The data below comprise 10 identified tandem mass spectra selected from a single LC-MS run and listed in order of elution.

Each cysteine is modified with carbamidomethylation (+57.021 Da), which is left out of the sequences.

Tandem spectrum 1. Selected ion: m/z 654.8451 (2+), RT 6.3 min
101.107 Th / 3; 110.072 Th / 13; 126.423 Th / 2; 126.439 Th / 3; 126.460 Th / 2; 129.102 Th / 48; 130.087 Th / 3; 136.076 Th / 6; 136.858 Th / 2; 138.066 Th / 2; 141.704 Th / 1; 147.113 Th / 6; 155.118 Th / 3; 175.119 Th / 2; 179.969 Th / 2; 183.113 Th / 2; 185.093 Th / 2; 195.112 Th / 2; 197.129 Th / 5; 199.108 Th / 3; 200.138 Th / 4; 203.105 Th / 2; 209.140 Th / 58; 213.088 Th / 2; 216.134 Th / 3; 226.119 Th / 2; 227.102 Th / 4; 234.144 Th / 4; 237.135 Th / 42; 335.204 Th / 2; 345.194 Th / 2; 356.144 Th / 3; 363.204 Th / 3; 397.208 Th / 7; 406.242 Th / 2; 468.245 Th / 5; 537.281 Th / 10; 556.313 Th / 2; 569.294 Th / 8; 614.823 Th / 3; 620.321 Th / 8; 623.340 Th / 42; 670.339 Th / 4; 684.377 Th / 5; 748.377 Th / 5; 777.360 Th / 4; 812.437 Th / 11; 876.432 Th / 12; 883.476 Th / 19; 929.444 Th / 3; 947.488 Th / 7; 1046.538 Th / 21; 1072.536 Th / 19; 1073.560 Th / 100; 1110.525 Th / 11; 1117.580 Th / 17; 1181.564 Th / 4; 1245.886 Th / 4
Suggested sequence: HVPVVHSSQYR, probable
Organism: Sordaria macrospora
Order not shown by the fragments: H1-V2, P3-V4, H6-Y10
Marked peaks:
mz,ion
110.072,immonium H
136.076,immonium Y
175.119,y1
209.140,a2
237.135,b2
777.360,y6
876.432,y7
1072.536,y9

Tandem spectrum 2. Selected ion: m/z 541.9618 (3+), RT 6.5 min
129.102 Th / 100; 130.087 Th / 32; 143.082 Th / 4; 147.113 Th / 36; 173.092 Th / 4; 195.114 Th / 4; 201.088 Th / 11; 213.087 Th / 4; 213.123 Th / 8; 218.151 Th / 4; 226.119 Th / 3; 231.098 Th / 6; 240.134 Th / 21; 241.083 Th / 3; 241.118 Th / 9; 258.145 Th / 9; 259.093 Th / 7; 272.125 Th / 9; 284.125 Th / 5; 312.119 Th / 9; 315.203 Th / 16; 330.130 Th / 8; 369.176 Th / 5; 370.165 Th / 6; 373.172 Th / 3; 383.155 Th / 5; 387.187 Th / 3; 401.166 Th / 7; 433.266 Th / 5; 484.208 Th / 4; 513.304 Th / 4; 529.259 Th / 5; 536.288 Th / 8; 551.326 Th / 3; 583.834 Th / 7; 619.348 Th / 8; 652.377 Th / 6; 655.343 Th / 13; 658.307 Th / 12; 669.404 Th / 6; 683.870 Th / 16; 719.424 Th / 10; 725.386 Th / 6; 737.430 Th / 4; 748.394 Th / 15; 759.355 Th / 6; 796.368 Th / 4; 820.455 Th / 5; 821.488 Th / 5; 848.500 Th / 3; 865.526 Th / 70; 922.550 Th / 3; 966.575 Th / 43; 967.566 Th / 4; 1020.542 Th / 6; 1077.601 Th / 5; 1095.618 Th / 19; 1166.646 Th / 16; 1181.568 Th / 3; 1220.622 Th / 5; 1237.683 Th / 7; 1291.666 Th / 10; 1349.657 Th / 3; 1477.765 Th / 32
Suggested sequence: KEEAAETPVRPTPAK, confident
Organism: Sordaria macrospora
Order not shown by the fragments: P8-V9, P11-T12
Marked peaks:
mz,ion
129.102,y1-H2O
130.087,y1-NH3
143.082,AA internal
147.113,y1
173.092,EA-CO internal
201.088,EA internal
213.087,ET-H2O internal
218.151,y2
231.098,ET internal
240.134,b2-H2O
241.083,EE-H2O internal
241.118,b2-NH3
258.145,b2
259.093,EE internal
272.125,EAA internal
312.119,EEA-H2O internal
315.203,y3
330.130,EEA internal
369.176,b3-H2O
370.165,b3-NH3
373.172,AAET internal
387.187,b3
401.166,EEAA internal
433.266,y8(2+)
513.304,y5
529.259,b5
536.288,precursor-NH3(3+)
551.326,PVRPT internal
583.834,y11(2+)
619.348,y12(2+)
652.377,y6-NH3
655.343,b12(2+)
658.307,b6
669.404,y6
683.870,y13(2+)
748.394,y14(2+)
759.355,b7
848.500,y8-NH3
865.526,y8
966.575,y9
1077.601,y10-H2O
1095.618,y10
1166.646,y11
1237.683,y12
1291.666,b12-H2O
1477.765,b14

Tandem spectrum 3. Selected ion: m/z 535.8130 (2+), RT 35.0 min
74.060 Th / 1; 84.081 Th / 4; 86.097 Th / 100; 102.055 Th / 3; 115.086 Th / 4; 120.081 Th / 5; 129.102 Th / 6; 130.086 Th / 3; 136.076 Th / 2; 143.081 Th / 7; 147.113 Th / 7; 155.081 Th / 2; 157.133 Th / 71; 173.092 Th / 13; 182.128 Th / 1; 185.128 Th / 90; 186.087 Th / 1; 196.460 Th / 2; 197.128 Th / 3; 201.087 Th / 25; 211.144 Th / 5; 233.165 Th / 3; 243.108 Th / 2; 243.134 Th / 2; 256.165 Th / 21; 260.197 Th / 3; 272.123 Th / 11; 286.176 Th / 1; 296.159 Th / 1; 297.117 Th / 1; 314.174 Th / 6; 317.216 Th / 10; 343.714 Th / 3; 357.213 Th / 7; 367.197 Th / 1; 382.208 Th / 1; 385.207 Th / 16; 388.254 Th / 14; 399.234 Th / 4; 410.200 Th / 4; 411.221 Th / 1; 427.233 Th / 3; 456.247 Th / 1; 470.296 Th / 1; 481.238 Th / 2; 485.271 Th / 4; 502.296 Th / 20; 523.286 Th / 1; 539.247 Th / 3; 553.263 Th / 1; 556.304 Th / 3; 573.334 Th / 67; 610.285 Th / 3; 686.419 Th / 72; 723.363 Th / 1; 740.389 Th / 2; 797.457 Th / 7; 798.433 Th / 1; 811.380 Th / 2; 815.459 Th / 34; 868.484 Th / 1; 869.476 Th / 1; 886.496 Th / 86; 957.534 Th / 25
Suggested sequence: ALATLPSLER, probable
Organism: Sordaria macrospora
Order not shown by the fragments: A1-L2, P6-R10
Marked peaks:
mz,ion
74.060,immonium T
86.097,immonium L/I
102.055,immonium E
155.081,AT-H2O internal
157.133,a2
173.092,AT internal
185.128,b2
211.144,LP internal
243.134,LE internal
256.165,b3
286.176,LAT internal
357.213,b4
399.234,y3-H2O
470.296,b5
798.433,y7-NH3
815.459,y7
868.484,y8-H2O
869.476,y8-NH3
886.496,y8

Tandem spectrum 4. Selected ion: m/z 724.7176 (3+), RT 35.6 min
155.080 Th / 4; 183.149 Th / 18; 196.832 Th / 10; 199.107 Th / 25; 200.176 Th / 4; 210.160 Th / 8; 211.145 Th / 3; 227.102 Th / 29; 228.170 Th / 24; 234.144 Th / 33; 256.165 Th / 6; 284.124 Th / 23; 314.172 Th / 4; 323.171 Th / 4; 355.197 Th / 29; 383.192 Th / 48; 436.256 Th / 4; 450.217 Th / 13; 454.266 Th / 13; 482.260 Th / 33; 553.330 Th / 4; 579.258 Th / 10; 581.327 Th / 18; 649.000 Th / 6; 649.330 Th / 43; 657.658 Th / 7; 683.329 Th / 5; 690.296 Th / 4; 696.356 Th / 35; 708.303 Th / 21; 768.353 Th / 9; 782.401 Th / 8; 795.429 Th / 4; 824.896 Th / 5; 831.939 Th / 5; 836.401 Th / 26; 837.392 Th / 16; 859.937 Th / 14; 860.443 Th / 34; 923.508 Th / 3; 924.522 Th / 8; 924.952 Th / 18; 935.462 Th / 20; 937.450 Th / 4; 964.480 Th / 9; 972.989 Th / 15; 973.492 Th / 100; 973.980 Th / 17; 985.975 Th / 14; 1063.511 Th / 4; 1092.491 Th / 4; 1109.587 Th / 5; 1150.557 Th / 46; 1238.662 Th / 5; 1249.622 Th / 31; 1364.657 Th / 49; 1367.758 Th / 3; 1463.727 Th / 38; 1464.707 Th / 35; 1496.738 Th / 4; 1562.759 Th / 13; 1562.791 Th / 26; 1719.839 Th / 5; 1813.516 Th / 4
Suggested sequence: KVPEGVVVDVSQVKEESESK, confident
Organism: Sordaria macrospora
Order not shown by the fragments: K1-V2, P3-E4, G5-V6, S17-E18, S19-K20
Marked peaks:
mz,ion
200.176,a2
210.160,b2-H2O
211.145,b2-NH3
228.170,b2
234.144,y2
256.165,GVV internal
284.124,PEG internal
314.172,VVD internal
383.192,VPEG internal
436.256,b4-H2O
450.217,y4
454.266,b4
482.260,PEGVV internal
579.258,y5
581.327,PEGVVV internal
649.000,y18(3+)
690.296,y6-H2O
708.303,y6
836.401,y7
859.937,y16(2+)
923.508,b9
935.462,y8
964.480,y18-NH3(2+)
972.989,y18(2+)
1063.511,y9
1150.557,y10
1249.622,y11
1364.657,y12
1463.727,y13
1562.791,y14

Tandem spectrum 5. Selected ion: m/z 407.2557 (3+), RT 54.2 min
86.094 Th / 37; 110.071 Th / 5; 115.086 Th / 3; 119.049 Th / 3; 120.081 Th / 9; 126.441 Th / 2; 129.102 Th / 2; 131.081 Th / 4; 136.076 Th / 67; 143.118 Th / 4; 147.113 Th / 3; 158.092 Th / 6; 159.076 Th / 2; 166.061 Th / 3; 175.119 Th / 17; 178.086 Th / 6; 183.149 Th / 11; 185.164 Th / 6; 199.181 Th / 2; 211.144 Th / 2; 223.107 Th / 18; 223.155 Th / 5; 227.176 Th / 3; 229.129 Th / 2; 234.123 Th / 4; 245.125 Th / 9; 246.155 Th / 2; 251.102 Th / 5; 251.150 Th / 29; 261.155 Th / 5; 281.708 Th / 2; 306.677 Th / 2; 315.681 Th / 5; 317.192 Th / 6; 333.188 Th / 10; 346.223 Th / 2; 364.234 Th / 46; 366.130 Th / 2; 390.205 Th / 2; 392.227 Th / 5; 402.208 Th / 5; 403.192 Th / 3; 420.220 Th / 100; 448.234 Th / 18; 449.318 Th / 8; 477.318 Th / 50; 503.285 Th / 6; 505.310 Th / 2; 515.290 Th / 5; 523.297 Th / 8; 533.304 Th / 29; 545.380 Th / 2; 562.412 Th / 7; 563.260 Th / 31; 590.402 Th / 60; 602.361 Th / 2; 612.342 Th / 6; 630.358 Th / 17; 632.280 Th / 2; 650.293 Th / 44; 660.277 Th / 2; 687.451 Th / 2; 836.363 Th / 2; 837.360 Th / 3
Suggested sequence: LHIILPLSASR, confident
Organism: Sordaria macrospora
Order not shown by the fragments: L1-H2, A9-S10
Marked peaks:
mz,ion
110.071,immonium H
131.081,SA-CO internal
158.092,y1-NH3
159.076,SA internal
175.119,y1
183.149,LP-CO internal
199.181,II-CO internal
211.144,LP internal
223.155,a2
227.176,II internal
245.125,y2-NH3
251.150,b2
306.677,y6-H2O(2+)
315.681,y6(2+)
333.188,y3
346.223,b3-H2O
364.234,b3
402.208,y4-H2O
403.192,y4-NH3
420.220,y4
477.318,b4
515.290,y5-H2O
533.304,y5
590.402,b5
612.342,y6-H2O
630.358,y6
687.451,b6

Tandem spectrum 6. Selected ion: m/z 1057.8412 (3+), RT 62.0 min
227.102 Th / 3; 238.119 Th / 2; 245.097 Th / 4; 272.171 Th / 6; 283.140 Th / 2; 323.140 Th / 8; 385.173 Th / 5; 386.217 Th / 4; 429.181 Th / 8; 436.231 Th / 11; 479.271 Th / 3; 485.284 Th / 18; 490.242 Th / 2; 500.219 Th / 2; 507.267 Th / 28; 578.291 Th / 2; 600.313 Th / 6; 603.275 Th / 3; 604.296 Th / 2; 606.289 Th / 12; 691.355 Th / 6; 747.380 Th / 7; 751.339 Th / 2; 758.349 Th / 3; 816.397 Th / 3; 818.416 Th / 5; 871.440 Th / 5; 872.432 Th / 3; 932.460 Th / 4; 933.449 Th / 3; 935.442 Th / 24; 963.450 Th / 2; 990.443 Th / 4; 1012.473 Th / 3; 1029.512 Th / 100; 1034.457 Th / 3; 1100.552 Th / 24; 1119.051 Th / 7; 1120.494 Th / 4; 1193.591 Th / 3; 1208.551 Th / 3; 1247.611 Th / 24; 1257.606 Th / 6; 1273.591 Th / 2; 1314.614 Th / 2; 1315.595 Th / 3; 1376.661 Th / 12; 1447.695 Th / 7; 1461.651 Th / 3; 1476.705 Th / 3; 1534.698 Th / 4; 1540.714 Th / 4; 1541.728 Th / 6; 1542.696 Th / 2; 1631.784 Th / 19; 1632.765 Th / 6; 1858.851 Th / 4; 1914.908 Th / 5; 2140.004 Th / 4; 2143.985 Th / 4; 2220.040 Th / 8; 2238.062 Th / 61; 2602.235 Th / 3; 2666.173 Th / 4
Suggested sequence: GHQLAPSPM[Oxidation]PPQGPEPSAEFAPNAFDVNPR, confident
Organism: Sordaria macrospora
Order not shown by the fragments: G1-L4, P6-S7, P8-M9, P11-Q12, P14-E15, P16-S17, P29-R30
Marked peaks:
mz,ion
227.102,PE internal
245.097,PM[Oxidation] internal
272.171,y2
283.140,PQG internal
385.173,EPSA internal
386.217,y3
429.181,PSPM[Oxidation] internal
436.231,b4
479.271,a5
485.284,y4
490.242,b5-NH3
507.267,b5
600.313,y5
603.275,PSAEFA internal
606.289,PPQGPE internal
691.355,b7
747.380,y6
816.397,y15(2+)
818.416,y7
871.440,b9-CH4SO
932.460,y8
935.442,b9
1012.473,y9-NH3
1029.512,y9
1100.552,y10
1119.051,y21(2+)
1247.611,y11
1257.606,b12
1314.614,b13
1376.661,y12
1447.695,y13
1540.714,b15
1541.728,b15 isotope
1631.784,y15
1914.908,y18
2140.004,y20
2220.040,y21-NH3

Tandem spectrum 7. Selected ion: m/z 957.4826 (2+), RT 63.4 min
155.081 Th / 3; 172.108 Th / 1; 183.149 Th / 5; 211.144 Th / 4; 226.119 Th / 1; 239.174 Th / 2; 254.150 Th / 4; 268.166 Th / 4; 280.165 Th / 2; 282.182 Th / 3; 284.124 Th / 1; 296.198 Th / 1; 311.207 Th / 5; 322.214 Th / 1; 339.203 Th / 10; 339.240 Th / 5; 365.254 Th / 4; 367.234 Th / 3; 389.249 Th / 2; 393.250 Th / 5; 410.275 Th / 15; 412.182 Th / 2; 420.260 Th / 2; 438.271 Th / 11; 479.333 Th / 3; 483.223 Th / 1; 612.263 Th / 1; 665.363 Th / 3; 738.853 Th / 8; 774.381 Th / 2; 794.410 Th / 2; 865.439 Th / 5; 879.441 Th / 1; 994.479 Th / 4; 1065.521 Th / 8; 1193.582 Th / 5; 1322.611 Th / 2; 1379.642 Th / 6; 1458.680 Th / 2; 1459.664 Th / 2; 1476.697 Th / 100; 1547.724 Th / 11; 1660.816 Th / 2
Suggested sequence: VGPLAPGEQAEAEFELTR, confident
Organism: Sordaria macrospora
Order not shown by the fragments: V1-G2, F14-E15, L16-R18
Marked peaks:
mz,ion
155.081,GP internal
183.149,PL-CO internal
211.144,PL internal
226.119,APG internal
254.150,b3
268.166,GPL internal
282.182,PLA internal
284.124,PGE internal
339.203,GPLA internal
339.240,a4
367.234,b4
389.249,y3
410.275,a5
412.182,PGEQ internal
420.260,b5-H2O
438.271,b5
483.223,PGEQA internal
612.263,PGEQAE internal
665.363,y5
738.853,y13(2+)
774.381,y14(2+)
794.410,y6
865.439,y7
879.441,y16(2+)
994.479,y8
1065.521,y9
1193.582,y10
1322.611,y11
1379.642,y12
1458.680,y13-H2O
1459.664,y13-NH3
1476.697,y13
1547.724,y14
1660.816,y15

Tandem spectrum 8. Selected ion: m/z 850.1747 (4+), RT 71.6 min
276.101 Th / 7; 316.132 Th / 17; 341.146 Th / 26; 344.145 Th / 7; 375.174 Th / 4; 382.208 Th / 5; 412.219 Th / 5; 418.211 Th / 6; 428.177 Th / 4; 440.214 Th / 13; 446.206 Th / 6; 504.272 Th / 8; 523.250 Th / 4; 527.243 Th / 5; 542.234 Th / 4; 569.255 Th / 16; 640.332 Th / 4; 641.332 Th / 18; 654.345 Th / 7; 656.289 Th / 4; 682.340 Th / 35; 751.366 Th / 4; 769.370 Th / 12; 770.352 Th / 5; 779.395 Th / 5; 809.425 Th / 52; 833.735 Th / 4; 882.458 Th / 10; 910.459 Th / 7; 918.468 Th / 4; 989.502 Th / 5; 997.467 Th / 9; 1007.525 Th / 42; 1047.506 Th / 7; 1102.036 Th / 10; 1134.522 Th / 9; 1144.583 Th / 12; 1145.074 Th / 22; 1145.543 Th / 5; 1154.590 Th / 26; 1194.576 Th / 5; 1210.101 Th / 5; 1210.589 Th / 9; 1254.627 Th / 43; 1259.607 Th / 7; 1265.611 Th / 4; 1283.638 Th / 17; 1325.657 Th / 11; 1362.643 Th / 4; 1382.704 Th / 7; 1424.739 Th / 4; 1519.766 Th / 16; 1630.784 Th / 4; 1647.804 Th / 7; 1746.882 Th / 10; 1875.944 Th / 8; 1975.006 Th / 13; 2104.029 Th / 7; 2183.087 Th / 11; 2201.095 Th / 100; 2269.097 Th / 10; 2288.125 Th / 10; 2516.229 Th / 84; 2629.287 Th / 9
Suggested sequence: ISPQDVELPMSPEVEVQHVEFPTPAHEVTR, confident
Organism: Sordaria macrospora
Order not shown by the fragments: I1-V6, P24-A25, E27-R30
Marked peaks:
mz,ion
316.132,PMS internal
341.146,PQD internal
344.145,DVE internal
428.177,SPQD internal
440.214,PQDV internal
504.272,y4
523.250,b5-H2O
569.255,PQDVE internal
640.332,b6
641.332,y5
682.340,PQDVEL internal
751.366,b7-H2O
769.370,b7
809.425,y7
882.458,b8
910.459,y8
989.502,y9-H2O
1007.525,y9
1144.583,y20(2+)
1154.590,y10
1210.101,y21(2+)
1265.611,y11-H2O
1283.638,y11
1382.704,y12
1519.766,y13
1630.784,y14-NH3
1647.804,y14
1746.882,y15
1875.944,y16
1975.006,y17
2104.029,y18
2183.087,y19-H2O
2201.095,y19
2288.125,y20
2516.229,y22
2629.287,y23

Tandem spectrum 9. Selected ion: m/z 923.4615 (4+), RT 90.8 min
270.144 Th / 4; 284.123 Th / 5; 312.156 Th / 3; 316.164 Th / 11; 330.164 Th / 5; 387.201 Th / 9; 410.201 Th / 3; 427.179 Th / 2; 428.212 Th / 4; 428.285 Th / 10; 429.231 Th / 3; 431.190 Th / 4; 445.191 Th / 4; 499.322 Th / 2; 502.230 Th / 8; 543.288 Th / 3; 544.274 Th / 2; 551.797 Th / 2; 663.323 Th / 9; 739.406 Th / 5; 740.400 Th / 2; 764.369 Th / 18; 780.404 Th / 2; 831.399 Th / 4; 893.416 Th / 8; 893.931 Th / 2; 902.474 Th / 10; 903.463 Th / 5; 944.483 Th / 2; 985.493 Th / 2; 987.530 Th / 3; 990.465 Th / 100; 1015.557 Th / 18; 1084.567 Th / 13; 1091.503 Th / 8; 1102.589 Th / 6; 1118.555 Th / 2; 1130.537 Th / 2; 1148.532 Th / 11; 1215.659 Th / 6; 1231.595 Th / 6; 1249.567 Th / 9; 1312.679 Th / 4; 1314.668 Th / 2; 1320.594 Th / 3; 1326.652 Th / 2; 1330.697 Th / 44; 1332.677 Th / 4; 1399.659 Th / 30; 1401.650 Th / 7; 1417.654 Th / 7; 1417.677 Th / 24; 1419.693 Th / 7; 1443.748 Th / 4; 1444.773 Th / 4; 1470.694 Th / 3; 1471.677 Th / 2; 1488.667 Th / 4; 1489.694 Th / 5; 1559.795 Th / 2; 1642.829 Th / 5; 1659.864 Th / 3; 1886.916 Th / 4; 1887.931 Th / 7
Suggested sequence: VGTERPVYLSLDIDTLDPAFAPATGTPETGGWSTR, confident
Organism: Sordaria macrospora
Order not shown by the fragments: V1-R5, P6-V7, I13-T15, L16-D17, P18-A21, G30-R35
Marked peaks:
mz,ion
270.144,PAT internal
284.123,DPA internal
312.156,b6-NH3(2+)
316.164,PAF internal
330.164,IDT internal
387.201,TER internal
428.212,PATGT internal
429.231,LSLD internal
431.190,DPAF internal
445.191,DIDT internal
543.288,b5
551.797,b10(2+)
663.323,y6
739.406,b7
764.369,y7
893.416,y8
893.931,y18-NH3(2+)
902.474,b8
944.483,b17(2+)
990.465,y9
1015.557,b9
1084.567,b10-H2O
1091.503,y10
1102.589,b10
1130.537,y11-H2O
1148.532,y11
1215.659,b11
1249.567,y12
1312.679,b12-H2O
1320.594,y13
1330.697,b12
1399.659,y14-H2O
1417.677,y14
1470.694,y15-H2O
1471.677,y15-NH3
1642.829,b15-NH3
1659.864,b15

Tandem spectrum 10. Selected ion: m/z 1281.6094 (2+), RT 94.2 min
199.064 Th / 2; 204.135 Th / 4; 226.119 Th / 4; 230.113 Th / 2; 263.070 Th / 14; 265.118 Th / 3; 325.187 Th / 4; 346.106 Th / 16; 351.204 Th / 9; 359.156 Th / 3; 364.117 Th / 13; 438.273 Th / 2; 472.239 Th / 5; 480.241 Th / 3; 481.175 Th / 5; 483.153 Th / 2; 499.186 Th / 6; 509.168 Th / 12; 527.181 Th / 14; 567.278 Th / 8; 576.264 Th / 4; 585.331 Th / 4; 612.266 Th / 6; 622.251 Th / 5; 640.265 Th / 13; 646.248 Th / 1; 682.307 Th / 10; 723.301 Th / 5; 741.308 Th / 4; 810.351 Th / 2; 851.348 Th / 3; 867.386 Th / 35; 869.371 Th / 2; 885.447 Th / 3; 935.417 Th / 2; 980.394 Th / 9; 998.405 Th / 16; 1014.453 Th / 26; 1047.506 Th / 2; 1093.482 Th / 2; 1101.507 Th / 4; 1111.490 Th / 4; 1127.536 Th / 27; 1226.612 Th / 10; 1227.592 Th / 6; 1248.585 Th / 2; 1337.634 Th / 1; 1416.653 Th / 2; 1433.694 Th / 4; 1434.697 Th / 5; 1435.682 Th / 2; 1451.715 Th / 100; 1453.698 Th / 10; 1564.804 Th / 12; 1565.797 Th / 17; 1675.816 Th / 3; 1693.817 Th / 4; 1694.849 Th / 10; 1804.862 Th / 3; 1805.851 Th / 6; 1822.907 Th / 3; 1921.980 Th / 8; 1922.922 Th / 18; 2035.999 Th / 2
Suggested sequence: M[Oxidation]DTYITQELPQVLFGQDSEFGK, confident
Organism: Sordaria macrospora
Order not shown by the fragments: M1-D2, P10-Q11, G21-K22
Marked peaks:
mz,ion
204.135,y2
226.119,PQ internal
230.113,TQ internal
263.070,b2
265.118,TY internal
325.187,PQV internal
346.106,b3-H2O
351.204,y3
359.156,TQE internal
364.117,b3
438.273,LPQV internal
472.239,ITQE internal
480.241,y4
499.186,a4
509.168,b4-H2O
527.181,b4
567.278,y5
576.264,b5-CH4SO
612.266,a5
622.251,b5-H2O
640.265,b5
682.307,y6
723.301,b6-H2O
741.308,b6
810.351,y7
851.348,b7-H2O
867.386,y8
869.371,b7
980.394,b8-H2O
998.405,b8
1014.453,y9
1047.506,b9-CH4SO
1093.482,b9-H2O
1111.490,b9
1127.536,y10
1226.612,y11
1337.634,y12-NH3
1433.694,y13-H2O
1434.697,y13-NH3
1435.682,b12
1451.715,y13
1564.804,y14
1565.797,y14 isotope
1675.816,y15-H2O
1693.817,y15
1804.862,y16-NH3
1805.851,y16-NH3 isotope
1922.922,y17

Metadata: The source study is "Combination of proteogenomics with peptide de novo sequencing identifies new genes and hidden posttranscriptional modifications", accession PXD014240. Organism(s): Sordaria macrospora. The peptides come from proteins digested with trypsin.